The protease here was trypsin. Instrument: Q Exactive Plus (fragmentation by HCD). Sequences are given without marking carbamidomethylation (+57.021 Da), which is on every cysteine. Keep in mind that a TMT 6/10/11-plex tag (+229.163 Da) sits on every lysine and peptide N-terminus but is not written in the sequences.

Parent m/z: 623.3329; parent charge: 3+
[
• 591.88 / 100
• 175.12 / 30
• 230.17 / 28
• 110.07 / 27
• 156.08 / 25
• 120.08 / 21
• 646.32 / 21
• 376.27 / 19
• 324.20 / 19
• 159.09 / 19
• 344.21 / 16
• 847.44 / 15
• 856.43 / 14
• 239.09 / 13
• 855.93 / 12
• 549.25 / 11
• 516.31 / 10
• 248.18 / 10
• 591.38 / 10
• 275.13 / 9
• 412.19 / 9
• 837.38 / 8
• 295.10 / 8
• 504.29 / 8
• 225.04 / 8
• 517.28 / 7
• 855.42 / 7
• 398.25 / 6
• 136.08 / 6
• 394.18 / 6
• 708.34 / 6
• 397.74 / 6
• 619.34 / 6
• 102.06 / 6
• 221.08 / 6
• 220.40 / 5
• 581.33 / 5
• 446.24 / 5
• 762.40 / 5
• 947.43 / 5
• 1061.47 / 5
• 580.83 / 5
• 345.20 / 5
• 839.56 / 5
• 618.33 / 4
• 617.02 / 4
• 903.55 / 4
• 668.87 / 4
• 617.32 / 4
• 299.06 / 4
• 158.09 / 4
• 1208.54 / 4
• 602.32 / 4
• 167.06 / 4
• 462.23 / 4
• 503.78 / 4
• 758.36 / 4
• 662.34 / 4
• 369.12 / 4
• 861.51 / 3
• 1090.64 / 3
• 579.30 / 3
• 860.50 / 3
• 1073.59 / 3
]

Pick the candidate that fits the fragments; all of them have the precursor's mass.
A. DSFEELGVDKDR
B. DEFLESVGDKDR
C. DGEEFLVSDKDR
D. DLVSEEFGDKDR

The answer is A. Tally of matched b and y ions: 11 for A, 5 for B, 5 for C and 5 for D.

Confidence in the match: 0.99
Annotated peaks:
102.06  Imm-E
120.08  Imm-F
158.09  y(1)-NH3
175.12  y(1)
230.17  intact tag
324.20  y(3)++
345.20  b(1)
516.31  y(7)++
579.30  b(3)
580.83  y(8)++
581.33  y(8)++ iso1
617.32  prec-H2O+++
708.34  b(4)
762.40  y(11)++
837.38  b(5)
847.44  b(11)++
861.51  y(5)